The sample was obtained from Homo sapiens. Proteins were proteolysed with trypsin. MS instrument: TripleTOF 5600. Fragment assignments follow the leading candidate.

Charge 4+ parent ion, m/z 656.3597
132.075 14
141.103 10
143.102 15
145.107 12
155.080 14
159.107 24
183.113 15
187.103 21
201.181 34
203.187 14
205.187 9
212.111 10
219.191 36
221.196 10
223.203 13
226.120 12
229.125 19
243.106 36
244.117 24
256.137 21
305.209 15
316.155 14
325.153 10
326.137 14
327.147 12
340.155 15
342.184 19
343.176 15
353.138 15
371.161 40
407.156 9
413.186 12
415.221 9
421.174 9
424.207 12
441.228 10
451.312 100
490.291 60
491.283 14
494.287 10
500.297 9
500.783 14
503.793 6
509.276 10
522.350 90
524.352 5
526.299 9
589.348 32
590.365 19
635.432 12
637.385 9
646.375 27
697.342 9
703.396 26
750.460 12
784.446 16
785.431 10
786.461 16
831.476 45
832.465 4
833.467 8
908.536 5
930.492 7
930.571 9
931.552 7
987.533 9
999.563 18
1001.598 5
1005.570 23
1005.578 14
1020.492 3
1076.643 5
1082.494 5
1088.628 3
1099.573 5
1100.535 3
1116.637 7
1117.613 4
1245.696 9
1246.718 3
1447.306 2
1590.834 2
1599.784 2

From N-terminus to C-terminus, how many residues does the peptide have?
It contains 21 residues.

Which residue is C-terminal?
Lysine (K).

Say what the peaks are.
451.312 is y1 +K[iTRAQ8plex] | 522.350 is y2 +A | 635.432 is y3 +L | 750.460 is y4 +D | 908.536 is y6 +GT | 1005.578 is y7 +P | 1076.643 is y8 +A | 490.291 is b2 +[iTRAQ8plex]-GQ | 589.348 is b3 +V | 646.375 is b4 +G | 703.396 is b5 +G | 831.476 is b6 +Q | 1116.637 is b9 +VSV | 1245.696 is b10 +E | 494.287 is y7-H2O^2 | 999.563 is b8-H2O | 1599.784 is b14-H2O | 1088.628 is a9 | 243.106 is internal GGQ | 305.209 is whole tag

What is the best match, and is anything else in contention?
[iTRAQ8plex]-GQVGGQVSVEVDSAPGTDLAK[iTRAQ8plex] (near certain)